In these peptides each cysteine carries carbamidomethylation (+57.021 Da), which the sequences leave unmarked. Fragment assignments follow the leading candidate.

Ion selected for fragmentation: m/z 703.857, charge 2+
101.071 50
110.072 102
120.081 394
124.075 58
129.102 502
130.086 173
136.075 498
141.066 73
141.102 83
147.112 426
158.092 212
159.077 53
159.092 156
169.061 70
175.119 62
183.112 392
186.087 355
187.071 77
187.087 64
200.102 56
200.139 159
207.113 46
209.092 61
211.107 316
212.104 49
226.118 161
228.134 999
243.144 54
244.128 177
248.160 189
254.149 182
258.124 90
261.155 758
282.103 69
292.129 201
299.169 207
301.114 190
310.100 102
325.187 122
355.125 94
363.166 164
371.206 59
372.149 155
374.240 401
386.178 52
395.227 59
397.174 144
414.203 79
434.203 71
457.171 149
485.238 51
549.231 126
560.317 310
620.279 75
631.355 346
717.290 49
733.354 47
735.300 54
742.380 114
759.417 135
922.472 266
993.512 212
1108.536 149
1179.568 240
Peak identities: 147.112 y1+ +K; 261.155 y2+ +N; 374.240 y3+ +I; 560.317 y4+ +W; 631.355 y5+ +A; 759.417 y6+ +Q; 922.472 y7+ +Y; 993.512 y8+ +A; 1108.536 y9+ +D; 1179.568 y10+ +A; 228.134 b2+ +IN; 299.169 b3+ +A; 414.203 b4+ +D; 485.238 b5+ +A; 129.102 y1-H2O+; 130.086 y1-NH3+; 243.144 y2-H2O+; 244.128 y2-NH3+; 742.380 y6-NH3+; 211.107 b2-NH3+; 397.174 b4-NH3+; 200.139 a2+; 158.092 internal NA-CO; 159.077 internal AD-CO; 186.087 internal NA; 187.071 internal AD; 200.102 internal QA; 258.124 internal AW; 292.129 internal YQ; 301.114 internal NAD; 363.166 internal AYQ; 371.206 internal AWI; 372.149 internal NADA; 386.178 internal QAW; 434.203 internal AYQA; 101.071 immonium Q; 136.075 immonium Y; 159.092 immonium W
Possible peptides: {"INADAYQAWINK": 0.99}
Modifications: none | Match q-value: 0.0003 | Order not fixed by the main ion series: I1-N2

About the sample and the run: The digestion used trypsin. Acquisition was done on Q Exactive. Fragments with a clear isotope pattern were recalculated as singly charged ions.